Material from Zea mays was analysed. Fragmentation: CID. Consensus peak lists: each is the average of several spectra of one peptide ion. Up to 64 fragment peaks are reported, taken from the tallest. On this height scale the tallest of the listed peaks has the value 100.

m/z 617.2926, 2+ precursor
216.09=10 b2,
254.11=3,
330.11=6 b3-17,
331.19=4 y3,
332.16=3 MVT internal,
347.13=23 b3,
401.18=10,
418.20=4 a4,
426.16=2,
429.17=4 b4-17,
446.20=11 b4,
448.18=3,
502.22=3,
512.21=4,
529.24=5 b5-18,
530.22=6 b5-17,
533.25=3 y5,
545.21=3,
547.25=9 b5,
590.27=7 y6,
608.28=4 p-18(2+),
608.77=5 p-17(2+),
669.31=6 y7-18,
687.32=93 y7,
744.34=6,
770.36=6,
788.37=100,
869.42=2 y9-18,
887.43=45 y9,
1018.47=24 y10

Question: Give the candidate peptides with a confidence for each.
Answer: TNMVTPGSDSPK
Confidence: 98%
Other contenders: none found

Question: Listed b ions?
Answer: b2, b3, b4 and b5.

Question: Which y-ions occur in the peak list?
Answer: y3, y5, y6, y7, y9 and y10.